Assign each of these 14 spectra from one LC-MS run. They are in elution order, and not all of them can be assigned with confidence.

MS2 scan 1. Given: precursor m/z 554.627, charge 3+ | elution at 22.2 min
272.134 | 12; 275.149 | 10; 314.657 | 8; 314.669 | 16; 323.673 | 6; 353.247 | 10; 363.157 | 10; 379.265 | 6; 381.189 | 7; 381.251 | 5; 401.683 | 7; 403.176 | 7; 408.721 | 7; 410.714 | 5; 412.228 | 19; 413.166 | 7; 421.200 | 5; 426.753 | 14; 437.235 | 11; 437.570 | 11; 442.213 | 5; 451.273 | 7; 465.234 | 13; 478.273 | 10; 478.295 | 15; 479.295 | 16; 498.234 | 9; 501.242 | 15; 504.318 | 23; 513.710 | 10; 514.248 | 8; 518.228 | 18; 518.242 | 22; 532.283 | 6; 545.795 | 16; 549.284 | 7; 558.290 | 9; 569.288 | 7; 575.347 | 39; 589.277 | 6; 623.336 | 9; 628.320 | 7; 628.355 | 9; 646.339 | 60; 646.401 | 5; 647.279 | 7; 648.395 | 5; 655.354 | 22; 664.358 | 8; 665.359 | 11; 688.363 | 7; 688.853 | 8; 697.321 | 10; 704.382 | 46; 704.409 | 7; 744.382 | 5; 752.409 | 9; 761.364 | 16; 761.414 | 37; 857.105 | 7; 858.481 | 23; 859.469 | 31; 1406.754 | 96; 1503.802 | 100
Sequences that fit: {"SAPPPVLAPADPHAGHK": "99%"}
Modifications: none
Elemental formula: C75H116N22O21
Interpreted peaks: 1503.802 is y15; 1406.754 is y14; 646.339 is y6; 504.318 is int. PPPVL; 655.354 is y13++; 412.228 is y4; 761.364 is y7; 465.234 is y9++; 275.149 is y5++; 752.409 is y15++; 381.189 is y7++; 549.284 is y5; 323.673 is y6++; 381.251 is int. PVLA

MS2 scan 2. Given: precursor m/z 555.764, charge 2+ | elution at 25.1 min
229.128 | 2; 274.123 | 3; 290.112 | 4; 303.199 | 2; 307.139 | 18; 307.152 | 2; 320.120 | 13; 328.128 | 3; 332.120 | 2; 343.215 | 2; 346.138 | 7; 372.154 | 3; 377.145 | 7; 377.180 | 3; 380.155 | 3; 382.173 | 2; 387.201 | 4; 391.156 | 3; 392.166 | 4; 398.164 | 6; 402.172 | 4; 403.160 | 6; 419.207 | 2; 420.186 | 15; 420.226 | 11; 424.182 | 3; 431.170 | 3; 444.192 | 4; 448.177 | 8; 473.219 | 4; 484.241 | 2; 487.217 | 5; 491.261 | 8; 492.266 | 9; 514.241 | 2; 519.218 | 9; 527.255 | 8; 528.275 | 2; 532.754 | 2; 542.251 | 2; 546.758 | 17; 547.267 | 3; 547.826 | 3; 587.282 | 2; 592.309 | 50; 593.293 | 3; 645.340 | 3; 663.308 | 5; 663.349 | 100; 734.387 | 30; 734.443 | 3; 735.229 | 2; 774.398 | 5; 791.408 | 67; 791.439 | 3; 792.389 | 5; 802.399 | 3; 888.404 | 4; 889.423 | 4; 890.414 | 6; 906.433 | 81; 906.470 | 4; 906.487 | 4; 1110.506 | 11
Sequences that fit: {"GFDGAATALC(cam)K": "99%"}
Modifications: carbamidomethylation on C10
Elemental formula: C47H75N13O16S
Interpreted peaks: 663.349 is y6; 906.433 is y9; 791.408 is y8; 592.309 is y5; 734.387 is y7; 307.139 is y2; 546.758 is p-H2O++; 420.186 is a5; 320.120 is b3; 420.226 is y3; 519.218 is b6; 491.261 is y4; 527.255 is y10++; 448.177 is b5; 377.145 is b4; 290.112 is y2-NH3; 387.201 is y8-H2O++; 645.340 is y6-H2O; 274.123 is int. LC(cam)

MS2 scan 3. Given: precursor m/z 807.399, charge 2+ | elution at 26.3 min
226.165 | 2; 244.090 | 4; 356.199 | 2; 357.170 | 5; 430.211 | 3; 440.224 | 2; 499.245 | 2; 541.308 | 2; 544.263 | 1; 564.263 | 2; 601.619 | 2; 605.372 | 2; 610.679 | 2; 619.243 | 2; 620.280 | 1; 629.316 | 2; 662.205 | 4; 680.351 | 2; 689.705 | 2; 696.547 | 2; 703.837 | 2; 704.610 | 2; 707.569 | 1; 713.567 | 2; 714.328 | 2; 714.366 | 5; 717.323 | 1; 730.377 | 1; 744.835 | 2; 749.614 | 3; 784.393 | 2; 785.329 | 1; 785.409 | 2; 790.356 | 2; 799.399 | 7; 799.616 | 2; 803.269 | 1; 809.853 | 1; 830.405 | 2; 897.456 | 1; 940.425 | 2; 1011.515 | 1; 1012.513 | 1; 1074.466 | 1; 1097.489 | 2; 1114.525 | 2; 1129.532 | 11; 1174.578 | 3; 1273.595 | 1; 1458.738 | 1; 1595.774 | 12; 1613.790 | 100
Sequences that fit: {"DAGLKPSDINYVNAH": "99%"}
Modifications: none
Elemental formula: C70H108N20O24
Interpreted peaks: 1613.790 is p; 1129.532 is y10; 357.170 is b4; 714.366 is y13++; 244.090 is b3; 1174.578 is b11; 440.224 is y4; 784.393 is b8; 830.405 is y7; 629.316 is y11++; 897.456 is b9; 1458.738 is b14; 717.323 is y6; 1011.515 is b10; 1012.513 is b10 isotope

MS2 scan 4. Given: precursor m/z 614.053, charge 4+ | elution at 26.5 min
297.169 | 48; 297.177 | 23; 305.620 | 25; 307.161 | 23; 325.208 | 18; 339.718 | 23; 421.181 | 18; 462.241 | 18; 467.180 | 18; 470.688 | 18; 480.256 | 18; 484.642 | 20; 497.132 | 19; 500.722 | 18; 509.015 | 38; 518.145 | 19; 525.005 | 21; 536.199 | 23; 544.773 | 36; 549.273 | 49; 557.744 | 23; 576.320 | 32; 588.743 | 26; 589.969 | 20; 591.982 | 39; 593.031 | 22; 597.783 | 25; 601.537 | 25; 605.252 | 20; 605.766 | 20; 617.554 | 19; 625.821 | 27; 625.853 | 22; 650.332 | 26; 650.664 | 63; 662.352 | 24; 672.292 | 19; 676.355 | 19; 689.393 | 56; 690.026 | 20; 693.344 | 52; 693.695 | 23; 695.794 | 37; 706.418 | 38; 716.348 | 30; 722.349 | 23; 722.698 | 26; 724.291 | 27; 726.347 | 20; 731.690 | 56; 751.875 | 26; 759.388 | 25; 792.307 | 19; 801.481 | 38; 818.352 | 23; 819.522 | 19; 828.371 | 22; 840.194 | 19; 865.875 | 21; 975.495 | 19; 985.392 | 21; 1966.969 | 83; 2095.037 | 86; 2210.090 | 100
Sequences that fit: {"QLTHLLIYNNGEHPHQAQNPE": "30%"}
Interpreted peaks: 2095.037 is b18; 1966.969 is b17; 689.393 is b6-NH3; 706.418 is b6; 576.320 is b5-NH3; 625.821 is b11-NH3++; 297.177 is b5++; 865.875 is y15-NH3++; 589.969 is b15+++; 975.495 is b17-NH3++; 819.522 is b7; 462.241 is b4-H2O; 421.181 is int. GEHP; 480.256 is b4

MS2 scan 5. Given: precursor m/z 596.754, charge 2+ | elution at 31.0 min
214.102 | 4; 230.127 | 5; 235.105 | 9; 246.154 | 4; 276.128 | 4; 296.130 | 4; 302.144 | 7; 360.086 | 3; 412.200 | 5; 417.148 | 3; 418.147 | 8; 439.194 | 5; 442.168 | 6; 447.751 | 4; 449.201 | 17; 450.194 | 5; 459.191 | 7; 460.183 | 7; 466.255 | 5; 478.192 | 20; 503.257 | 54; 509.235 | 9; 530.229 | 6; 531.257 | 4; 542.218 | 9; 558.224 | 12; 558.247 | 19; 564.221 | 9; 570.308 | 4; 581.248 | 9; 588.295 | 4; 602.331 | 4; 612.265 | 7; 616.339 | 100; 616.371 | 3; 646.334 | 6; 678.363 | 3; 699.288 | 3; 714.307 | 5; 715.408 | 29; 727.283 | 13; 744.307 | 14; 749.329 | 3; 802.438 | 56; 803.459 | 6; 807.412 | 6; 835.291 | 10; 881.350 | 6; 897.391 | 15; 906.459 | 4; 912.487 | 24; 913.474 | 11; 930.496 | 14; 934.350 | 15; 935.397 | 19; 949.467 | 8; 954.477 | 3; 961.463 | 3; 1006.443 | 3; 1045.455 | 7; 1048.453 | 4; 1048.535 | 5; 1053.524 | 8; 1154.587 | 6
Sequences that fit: {"WAADHYPGFE": "90%"}
Modifications: none
Elemental formula: C57H69N13O16
Interpreted peaks: 935.397 is y8; 449.201 is y4; 744.307 is b6; 581.248 is b5; 1045.455 is b9; 612.265 is y5; 459.191 is y8-H2O++; 230.127 is a2; 749.329 is y6; 1006.443 is y9

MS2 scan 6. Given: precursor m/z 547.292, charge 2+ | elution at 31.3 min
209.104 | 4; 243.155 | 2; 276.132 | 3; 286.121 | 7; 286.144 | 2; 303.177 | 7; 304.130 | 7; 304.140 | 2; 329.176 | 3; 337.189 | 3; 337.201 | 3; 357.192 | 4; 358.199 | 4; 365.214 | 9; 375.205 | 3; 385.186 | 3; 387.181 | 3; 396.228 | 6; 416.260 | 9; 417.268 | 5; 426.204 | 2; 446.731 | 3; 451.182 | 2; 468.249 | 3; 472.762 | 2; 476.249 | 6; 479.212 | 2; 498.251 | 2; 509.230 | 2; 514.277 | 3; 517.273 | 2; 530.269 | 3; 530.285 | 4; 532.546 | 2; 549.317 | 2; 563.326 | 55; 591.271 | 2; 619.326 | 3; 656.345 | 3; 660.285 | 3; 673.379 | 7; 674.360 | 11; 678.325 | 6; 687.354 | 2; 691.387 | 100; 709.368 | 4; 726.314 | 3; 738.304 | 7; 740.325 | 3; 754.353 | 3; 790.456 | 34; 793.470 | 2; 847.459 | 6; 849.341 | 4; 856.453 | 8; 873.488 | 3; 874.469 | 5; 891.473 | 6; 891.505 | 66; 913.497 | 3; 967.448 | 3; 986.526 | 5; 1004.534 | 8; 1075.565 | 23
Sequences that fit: {"AMTVQFIQR": "99%"}
Modifications: none
Elemental formula: C48H80N14O13S
Interpreted peaks: 691.387 is y5; 891.505 is y7; 563.326 is y4; 790.456 is y6; 674.360 is y5-NH3; 416.260 is y3; 1004.534 is y8-H2O; 286.121 is b3-H2O; 303.177 is y2; 304.130 is b3; 476.249 is int. TVQF; 678.325 is b6; 874.469 is y7-NH3; 385.186 is b4-H2O; 375.205 is int. VQF; 873.488 is y7-H2O; 276.132 is a3; 517.273 is int. QFIQ

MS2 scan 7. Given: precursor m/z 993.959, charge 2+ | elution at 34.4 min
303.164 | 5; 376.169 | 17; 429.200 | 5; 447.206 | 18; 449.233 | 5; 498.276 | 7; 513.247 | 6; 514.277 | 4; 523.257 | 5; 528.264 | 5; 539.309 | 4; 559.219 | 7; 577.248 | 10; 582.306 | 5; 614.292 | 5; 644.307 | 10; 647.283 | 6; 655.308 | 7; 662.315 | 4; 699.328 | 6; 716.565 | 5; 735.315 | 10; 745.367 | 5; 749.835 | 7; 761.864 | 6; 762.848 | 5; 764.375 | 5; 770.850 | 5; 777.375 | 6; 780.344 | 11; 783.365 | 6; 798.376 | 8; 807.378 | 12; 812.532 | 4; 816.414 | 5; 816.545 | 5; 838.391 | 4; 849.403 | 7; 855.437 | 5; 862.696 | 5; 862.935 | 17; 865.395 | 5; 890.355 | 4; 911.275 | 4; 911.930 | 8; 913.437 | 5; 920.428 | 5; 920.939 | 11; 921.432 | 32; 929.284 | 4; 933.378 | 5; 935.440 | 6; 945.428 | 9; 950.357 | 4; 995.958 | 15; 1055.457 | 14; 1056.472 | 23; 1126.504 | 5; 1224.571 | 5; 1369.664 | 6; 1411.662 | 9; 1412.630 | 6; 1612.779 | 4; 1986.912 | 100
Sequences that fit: {"VDTLTDTQDHLTAEALDE": "90%"}
Modifications: none
Elemental formula: C82H131N21O36
Interpreted peaks: 1986.912 is p; 447.206 is y4; 376.169 is y3; 1411.662 is b13; 647.283 is y6; 770.850 is b14++; 429.200 is y4-H2O; 920.428 is b17++; 1126.504 is b10

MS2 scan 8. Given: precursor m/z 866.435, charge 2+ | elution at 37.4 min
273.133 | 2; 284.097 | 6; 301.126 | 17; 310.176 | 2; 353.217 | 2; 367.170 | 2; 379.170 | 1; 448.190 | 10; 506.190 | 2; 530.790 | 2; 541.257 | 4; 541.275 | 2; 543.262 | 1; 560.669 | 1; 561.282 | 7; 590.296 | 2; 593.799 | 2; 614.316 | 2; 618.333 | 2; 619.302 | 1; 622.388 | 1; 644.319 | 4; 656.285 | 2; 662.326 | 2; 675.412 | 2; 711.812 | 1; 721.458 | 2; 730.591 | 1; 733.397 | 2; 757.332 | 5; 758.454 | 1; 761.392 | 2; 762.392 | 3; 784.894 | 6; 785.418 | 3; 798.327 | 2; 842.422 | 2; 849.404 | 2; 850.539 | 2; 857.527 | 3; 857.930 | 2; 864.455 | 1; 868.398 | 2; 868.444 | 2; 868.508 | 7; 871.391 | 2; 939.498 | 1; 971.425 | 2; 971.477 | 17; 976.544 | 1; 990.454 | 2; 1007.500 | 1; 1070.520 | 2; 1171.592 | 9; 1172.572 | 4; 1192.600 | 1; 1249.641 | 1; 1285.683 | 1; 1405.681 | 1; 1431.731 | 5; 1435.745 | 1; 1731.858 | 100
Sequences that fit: {"YHFITVTLTDGSSYK": "99%"}
Modifications: none
Elemental formula: C80H118N18O25
Interpreted peaks: 1731.858 is p; 971.477 is y9; 301.126 is b2; 448.190 is b3; 1171.592 is y11; 561.282 is b4; 784.894 is y14++; 757.332 is y7; 1431.731 is y13; 644.319 is b5-H2O; 541.257 is y5; 662.326 is b5; 857.930 is p-NH3++; 761.392 is b6; 1070.520 is y10; 656.285 is y6; 273.133 is a2; 310.176 is y2; 733.397 is a6; 379.170 is y7++; 543.262 is b4-H2O

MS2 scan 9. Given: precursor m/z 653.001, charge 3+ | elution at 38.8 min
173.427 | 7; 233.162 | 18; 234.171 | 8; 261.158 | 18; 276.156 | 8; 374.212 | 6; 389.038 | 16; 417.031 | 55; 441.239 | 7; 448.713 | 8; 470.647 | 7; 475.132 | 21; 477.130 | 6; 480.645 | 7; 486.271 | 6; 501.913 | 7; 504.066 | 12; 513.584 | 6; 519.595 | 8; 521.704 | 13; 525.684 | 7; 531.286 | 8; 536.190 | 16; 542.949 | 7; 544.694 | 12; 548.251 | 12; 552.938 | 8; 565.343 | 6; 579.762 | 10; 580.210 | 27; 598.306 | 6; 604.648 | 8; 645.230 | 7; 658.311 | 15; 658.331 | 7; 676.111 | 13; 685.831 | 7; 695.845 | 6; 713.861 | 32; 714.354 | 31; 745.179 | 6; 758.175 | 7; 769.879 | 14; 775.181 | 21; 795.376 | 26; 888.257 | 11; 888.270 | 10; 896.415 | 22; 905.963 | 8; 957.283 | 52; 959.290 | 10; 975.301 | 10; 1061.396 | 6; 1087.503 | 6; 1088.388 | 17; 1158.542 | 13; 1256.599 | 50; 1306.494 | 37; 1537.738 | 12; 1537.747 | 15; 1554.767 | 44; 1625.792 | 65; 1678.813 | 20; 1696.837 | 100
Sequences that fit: {"FLAAQGLVAW(kyn)THGNNPEK": "85%"}
Modifications: oxidation to kynurenine on W10
Elemental formula: C88H133N25O26
Interpreted peaks: 1696.837 is y16; 1625.792 is y15; 1256.599 is y11; 1554.767 is y14; 713.861 is y13++; 795.376 is y7; 896.415 is y8; 1678.813 is y16-H2O; 233.162 is a2; 261.158 is b2; 658.311 is y6; 1537.738 is y14-NH3; 531.286 is b5; 905.963 is b17++; 448.713 is y8++; 276.156 is y2

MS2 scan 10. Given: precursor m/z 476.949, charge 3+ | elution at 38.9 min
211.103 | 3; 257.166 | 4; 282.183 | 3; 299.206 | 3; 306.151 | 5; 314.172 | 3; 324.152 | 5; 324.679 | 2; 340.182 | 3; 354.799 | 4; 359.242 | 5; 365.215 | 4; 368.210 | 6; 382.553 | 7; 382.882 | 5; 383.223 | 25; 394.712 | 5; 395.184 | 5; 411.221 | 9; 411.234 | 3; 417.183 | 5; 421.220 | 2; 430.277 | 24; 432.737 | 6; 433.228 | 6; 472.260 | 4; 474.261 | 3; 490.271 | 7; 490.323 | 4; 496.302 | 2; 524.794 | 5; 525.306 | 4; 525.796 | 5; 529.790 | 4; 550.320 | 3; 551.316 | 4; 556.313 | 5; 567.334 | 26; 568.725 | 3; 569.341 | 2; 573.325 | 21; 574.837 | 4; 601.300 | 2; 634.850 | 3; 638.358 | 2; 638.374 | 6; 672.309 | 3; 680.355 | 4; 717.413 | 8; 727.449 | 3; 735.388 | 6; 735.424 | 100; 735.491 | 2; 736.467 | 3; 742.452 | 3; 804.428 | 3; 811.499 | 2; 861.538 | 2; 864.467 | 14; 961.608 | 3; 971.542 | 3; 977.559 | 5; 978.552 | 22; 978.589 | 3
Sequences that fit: {"GIIPALEPAHALAR": "99%"}
Modifications: none
Elemental formula: C65H109N19O17
Interpreted peaks: 735.424 is y7; 567.334 is y5; 430.277 is y4; 573.325 is y11++; 864.467 is y8; 411.221 is int. PALE; 382.553 is y11+++; 638.374 is y6; 368.210 is y7++; 432.737 is y8++; 359.242 is y3; 977.559 is y9; 524.794 is y10++; 282.183 is int. IPA; 314.172 is int. ALE

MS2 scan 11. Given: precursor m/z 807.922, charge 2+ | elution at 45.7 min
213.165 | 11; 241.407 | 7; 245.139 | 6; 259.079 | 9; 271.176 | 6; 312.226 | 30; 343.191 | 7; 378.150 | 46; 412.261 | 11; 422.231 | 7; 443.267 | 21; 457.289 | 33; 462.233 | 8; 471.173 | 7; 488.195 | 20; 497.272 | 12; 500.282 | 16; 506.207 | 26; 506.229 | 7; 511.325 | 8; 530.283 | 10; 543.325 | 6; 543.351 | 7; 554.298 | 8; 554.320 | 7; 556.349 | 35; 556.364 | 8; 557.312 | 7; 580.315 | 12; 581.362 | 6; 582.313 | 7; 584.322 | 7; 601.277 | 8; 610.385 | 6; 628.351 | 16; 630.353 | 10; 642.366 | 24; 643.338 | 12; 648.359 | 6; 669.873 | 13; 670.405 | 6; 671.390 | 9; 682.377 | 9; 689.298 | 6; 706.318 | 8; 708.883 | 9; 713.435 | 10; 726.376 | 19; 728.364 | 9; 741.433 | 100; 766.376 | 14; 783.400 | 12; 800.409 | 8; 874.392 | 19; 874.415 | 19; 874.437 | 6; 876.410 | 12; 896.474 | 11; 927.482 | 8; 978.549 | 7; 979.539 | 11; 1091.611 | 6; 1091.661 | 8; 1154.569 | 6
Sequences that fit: {"IVVMLGGAPASIQTEE": "99%"}
Modifications: none
Elemental formula: C70H119N17O24S
Interpreted peaks: 741.433 is b8; 378.150 is y3; 556.349 is b5; 312.226 is b3; 506.207 is y4; 443.267 is b4; 488.195 is y4-H2O; 874.415 is y8; 497.272 is int. PASIQ; 713.435 is a8; 601.277 is y5-H2O; 706.318 is y6; 978.549 is b11-H2O; 689.298 is y6-NH3; 1091.611 is b12-H2O; 1154.569 is y12-H2O; 670.405 is b7

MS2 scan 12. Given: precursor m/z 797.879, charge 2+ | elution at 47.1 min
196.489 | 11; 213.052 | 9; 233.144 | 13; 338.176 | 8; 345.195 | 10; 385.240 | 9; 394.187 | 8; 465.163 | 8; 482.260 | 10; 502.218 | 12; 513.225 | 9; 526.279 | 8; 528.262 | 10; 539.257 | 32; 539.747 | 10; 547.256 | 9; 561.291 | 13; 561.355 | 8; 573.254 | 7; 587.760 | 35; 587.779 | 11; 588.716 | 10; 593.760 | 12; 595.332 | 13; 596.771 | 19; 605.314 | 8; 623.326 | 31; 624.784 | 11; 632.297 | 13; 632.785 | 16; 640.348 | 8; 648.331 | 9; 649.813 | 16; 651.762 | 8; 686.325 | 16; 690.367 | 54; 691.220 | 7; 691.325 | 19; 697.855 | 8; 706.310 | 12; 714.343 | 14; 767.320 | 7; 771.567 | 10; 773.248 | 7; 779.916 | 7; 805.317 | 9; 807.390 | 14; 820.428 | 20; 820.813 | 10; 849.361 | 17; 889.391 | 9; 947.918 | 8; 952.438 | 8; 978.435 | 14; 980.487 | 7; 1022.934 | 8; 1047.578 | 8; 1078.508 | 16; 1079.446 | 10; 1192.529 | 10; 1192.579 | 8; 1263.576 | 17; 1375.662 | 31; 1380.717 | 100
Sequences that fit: {"IADLDYDTAVDALAE": "80%"}
Interpreted peaks: 691.325 is b6; 1263.576 is b12; 978.435 is b9; 528.262 is b5; 1192.529 is b11; 889.391 is b8-H2O

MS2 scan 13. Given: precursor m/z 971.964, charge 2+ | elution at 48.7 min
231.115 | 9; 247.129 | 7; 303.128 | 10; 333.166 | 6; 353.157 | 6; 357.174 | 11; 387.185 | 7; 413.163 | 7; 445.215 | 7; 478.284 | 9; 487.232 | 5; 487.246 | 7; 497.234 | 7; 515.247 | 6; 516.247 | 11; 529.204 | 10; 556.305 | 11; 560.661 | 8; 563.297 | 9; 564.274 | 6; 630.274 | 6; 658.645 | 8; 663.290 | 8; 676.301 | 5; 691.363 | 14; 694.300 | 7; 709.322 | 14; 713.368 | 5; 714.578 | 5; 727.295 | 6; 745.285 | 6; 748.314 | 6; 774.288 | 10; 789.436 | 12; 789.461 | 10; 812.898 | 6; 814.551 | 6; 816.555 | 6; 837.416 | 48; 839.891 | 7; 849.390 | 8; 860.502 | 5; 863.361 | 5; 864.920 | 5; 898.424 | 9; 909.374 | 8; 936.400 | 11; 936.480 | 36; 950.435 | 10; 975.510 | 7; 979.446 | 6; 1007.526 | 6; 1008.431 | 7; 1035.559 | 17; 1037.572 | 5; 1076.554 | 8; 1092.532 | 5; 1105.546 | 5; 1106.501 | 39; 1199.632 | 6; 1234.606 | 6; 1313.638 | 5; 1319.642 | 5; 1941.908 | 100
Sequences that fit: {"GLDTGADDYVVKPFSMVE": "99%"}
Modifications: none
Elemental formula: C86H131N19O30S
Interpreted peaks: 837.416 is y7; 1106.501 is b11; 936.480 is y8; 1035.559 is y9; 709.322 is y6; 898.424 is b17++; 497.234 is b6-H2O; 247.129 is y2; 839.891 is b16-H2O++; 387.185 is b4; 727.295 is b8-H2O; 1234.606 is b12; 515.247 is b6; 745.285 is b8; 630.274 is b7; 1313.638 is y11

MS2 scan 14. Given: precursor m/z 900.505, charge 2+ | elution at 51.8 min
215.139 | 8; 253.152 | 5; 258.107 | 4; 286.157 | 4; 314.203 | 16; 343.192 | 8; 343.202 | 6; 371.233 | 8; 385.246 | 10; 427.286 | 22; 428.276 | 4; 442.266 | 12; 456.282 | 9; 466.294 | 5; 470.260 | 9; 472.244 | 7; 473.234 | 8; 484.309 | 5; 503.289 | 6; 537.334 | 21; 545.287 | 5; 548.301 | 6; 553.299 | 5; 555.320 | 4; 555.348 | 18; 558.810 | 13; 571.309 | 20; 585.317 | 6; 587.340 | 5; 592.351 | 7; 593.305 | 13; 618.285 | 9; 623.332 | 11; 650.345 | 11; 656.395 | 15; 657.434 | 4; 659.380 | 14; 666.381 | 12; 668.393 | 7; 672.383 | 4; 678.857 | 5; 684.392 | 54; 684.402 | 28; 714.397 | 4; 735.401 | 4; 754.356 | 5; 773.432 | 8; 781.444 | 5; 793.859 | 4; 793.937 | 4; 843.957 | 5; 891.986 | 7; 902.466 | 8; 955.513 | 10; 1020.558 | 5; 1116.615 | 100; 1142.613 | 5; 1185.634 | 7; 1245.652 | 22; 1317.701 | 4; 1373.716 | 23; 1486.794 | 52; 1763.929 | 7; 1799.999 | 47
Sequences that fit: {"TLVIGAEPFVNGVASAVR": "99%"}
Modifications: none
Elemental formula: C81H134N22O24
Interpreted peaks: 1116.615 is y11; 684.392 is b7; 1486.794 is y15; 1799.999 is p; 1373.716 is y14; 1245.652 is y12; 427.286 is b4; 537.334 is b6-H2O; 555.348 is b6; 314.203 is b3; 656.395 is a7; 659.380 is y7; 558.810 is y11++; 666.381 is b7-H2O; 623.332 is y12++; 650.345 is y13-NH3++; 773.432 is y8; 215.139 is b2; 473.234 is int. EPFV; 891.986 is p-NH3++; 503.289 is y5; 484.309 is b5; 466.294 is b5-H2O; 781.444 is b8; 258.107 is int. GAE

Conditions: Species sampled: Caulobacter vibrioides NA1000. Periplasmic/OM extraction with Zwittergent, FASP digestion with trypsin or trypsin/Glu-C, nanoElute C18 column, timsTOF Pro PASEF, Mascot search. Experimental condition: strain: NA1000; medium: PYE. Digestion enzyme: trypsin. Instrument | timsTOF Pro.